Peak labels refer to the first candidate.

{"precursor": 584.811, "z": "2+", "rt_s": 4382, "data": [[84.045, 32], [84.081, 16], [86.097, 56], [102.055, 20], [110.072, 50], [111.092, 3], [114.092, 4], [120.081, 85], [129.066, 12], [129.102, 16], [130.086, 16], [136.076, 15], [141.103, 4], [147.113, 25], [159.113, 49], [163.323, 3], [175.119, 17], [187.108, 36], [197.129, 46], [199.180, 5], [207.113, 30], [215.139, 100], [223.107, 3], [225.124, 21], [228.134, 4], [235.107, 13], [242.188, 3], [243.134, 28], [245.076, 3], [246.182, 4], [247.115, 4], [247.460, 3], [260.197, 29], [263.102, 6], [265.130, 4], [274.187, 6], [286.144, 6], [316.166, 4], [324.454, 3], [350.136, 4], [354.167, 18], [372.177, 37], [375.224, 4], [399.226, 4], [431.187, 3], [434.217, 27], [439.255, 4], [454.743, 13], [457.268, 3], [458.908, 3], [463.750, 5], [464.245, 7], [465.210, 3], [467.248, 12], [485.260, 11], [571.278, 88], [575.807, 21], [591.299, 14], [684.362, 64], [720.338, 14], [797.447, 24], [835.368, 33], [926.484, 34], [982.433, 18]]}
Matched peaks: 175.119 (y1 +R), 274.187 (y2 +V), 434.217 (y3 +C[Carbamidomethyl]), 571.278 (y4 +H), 286.144 (y4^2+), 684.362 (y5 +I), 797.447 (y6 +I), 399.226 (y6^2+), 926.484 (y7 +E), 463.750 (y7^2+), 243.134 (b2 +EI), 372.177 (b3 +E), 485.260 (b4 +I), 454.743 (y7-H2O^2+), 225.124 (b2-H2O), 354.167 (b3-H2O), 467.248 (b4-H2O), 102.055 (a1), 215.139 (a2), 457.268 (a4), 575.807 (prec-H2O^2+), 84.045 (Imm-E-H2O), 86.097 (Imm-L/I), 110.072 (Imm-H)
Candidates, best first:
- EIEIIHC[Carbamidomethyl]VR (prob. 0.99)
Modifications: carbamidomethylation on C7; Theoretical neutral mass: 1167.6070 Da; Explained intensity: 56%; Bonds covered: 7 of 8; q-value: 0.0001; Taxon: Helicobacter pylori; Neutral mass: 1167.607 Da; Residues whose order the peaks leave open: E1-I2

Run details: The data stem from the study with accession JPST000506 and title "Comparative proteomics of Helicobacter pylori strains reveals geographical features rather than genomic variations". Recorded for this sample: organism: Helicobacter pylori. The proteins were cleaved with trypsin.